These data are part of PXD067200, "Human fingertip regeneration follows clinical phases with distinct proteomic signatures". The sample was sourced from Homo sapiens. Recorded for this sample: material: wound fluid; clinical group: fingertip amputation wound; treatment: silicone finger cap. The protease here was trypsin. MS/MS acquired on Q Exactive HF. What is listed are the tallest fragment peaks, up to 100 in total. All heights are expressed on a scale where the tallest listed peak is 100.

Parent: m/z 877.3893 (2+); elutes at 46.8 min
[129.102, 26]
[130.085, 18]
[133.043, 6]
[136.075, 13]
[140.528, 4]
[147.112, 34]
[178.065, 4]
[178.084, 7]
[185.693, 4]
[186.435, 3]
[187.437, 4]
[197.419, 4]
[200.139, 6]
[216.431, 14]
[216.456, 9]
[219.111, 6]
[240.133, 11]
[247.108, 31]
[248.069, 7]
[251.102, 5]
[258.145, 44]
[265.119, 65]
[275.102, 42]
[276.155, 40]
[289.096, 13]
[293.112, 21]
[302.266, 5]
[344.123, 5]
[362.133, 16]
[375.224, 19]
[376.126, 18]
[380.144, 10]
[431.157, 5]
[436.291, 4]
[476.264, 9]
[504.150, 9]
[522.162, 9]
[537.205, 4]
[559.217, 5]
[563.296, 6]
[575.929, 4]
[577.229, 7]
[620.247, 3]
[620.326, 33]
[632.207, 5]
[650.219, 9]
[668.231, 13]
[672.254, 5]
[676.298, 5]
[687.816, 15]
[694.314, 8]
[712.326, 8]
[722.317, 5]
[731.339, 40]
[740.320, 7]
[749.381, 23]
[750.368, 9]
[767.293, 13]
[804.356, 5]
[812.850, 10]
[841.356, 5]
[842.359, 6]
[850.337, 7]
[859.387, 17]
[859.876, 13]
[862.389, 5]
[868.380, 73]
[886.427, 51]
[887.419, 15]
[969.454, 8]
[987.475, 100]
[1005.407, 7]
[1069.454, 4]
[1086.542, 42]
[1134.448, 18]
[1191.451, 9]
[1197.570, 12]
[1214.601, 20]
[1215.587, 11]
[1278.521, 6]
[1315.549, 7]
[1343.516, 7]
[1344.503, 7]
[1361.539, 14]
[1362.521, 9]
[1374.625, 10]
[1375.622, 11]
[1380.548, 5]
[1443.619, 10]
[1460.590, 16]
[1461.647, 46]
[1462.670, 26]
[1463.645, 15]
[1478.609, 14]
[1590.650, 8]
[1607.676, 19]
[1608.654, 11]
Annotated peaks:
- y(1) +K, 147.112
- y(2) +E, 276.155
- y(3) +V, 375.224
- y(4) +T, 476.264
- y(5) +S, 563.296
- y(6) +G, 620.326
- y(7) +E, 749.381
- y(8) +H, 886.427
- y(9) +T, 987.475
- y(10) +V, 1086.542
- y(11) +Q, 1214.601
- y(12) +C[+57.0215], 1374.625
- y(12)++, 687.816
- y(13) +S, 1461.647
- y(13)++, 731.339
- b(2) +[+42.0106]-SY, 293.112
- b(3) +S, 380.144
- b(5) +C[+57.0215]Q, 668.231
- b(6) +V, 767.293
- b(8) +TH, 1005.407
- b(9) +E, 1134.448
- b(10) +G, 1191.451
- b(11) +S, 1278.521
- b(13) +TV, 1478.609
- b(14) +E, 1607.676
- y(1)-H2O, 129.102
- y(1)-NH3, 130.085
- y(2)-H2O, 258.145
- y(9)-H2O, 969.454
- y(11)-NH3, 1197.570
- y(13)-H2O++, 722.317
- y(14)-NH3++, 804.356
- b(2)-H2O, 275.102
- b(3)-H2O, 362.133
- b(4)-H2O, 522.162
- b(5)-H2O, 650.219
- b(7)-H2O, 850.337
- b(9)-NH3++, 559.217
- b(12)-H2O, 1361.539
- b(12)-NH3, 1362.521
- b(13)-H2O, 1460.590
- b(14)-NH3, 1590.650
- a(2), 265.119
- prec-H2O++, 868.380
- SC[+57.0215] internal, 248.069
- YS internal, 251.102
- C[+57.0215]Q internal, 289.096
- SC[+57.0215]Q internal, 376.126
- imm. C(cam), 133.043
- imm. Y, 136.075
- y(12) isotope, 1375.622
Candidates: {"[+42.0106]-SYSC[+57.0215]QVTHEGSTVEK": "70%"}